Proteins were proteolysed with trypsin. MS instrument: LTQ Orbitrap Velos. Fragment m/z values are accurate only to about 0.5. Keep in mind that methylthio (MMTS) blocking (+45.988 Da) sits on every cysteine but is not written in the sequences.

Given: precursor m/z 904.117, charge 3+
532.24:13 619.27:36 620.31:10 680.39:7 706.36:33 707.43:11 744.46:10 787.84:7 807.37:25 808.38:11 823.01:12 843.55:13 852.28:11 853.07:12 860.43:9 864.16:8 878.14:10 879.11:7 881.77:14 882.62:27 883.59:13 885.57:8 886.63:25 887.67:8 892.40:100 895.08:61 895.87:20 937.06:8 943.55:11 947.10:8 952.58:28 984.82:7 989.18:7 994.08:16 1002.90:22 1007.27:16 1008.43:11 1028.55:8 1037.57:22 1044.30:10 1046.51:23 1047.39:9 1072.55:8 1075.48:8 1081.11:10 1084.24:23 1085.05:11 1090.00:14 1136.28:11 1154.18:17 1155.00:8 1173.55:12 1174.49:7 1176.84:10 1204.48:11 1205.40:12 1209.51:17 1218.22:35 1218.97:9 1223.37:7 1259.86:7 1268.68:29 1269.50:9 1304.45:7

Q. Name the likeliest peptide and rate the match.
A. RLEFWQSLIDAQSEVTTSSQQTR
Confidence: 0.99

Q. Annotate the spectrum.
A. 532.24 -> y4, 619.27 -> y5, 620.31 -> y5 13C, 680.39 -> b11^2+, 706.36 -> y6, 707.43 -> y6 13C, 744.46 -> b12^2+, 787.84 -> b13^2+, 807.37 -> y7, 808.38 -> y7 13C, 843.55 -> b14-H2O^2+, 860.43 -> b6, 882.62 -> y16^2+, 943.55 -> b16-H2O^2+, 952.58 -> b16^2+, 994.08 -> b17-H2O^2+, 1002.90 -> b17^2+, 1037.57 -> b18-H2O^2+, 1046.51 -> b18^2+, 1081.11 -> b19-H2O^2+, 1090.00 -> b19^2+, 1154.18 -> b20^2+, 1173.55 -> b9, 1174.49 -> b9 13C, 1218.22 -> b21^2+, 1268.68 -> b22^2+ or y22-H2O^2+

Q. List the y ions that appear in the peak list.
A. y4, y5, y6, y7 and y16.